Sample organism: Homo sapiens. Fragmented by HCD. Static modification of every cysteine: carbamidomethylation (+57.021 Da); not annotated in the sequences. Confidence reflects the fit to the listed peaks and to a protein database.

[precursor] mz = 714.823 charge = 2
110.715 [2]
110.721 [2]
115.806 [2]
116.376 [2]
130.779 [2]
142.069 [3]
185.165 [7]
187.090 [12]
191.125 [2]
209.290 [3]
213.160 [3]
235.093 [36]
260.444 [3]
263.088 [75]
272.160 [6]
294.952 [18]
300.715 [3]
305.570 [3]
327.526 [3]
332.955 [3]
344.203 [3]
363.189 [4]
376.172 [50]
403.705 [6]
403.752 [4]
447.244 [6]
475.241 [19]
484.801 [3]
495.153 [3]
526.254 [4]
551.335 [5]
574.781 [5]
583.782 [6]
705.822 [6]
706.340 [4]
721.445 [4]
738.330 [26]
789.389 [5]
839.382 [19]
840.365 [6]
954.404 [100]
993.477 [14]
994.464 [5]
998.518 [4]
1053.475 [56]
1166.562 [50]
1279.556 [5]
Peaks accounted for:
int LV-CO: 185.17
int LV: 213.16
a2: 235.09
b2: 263.09
int MLV: 344.20
y3: 363.19
b3: 376.17
a4: 447.24
b4: 475.24
y4: 526.25
y10-H2O++: 574.78
y10++: 583.78
prec-H2O++: 705.82
y6: 738.33
y7: 839.38
y8: 954.40
y9: 1053.48
y10: 1166.56
Call: MMLVDTPDYSEK
Match confidence: firm
Mods: none
Matched intensity: 78%
Protein match: Conserved oligomeric Golgi complex subunit 7 (COG7, P83436)
Neutral mass: 1427.631 Da
Order not shown by the fragments: P7-D8, S10-K12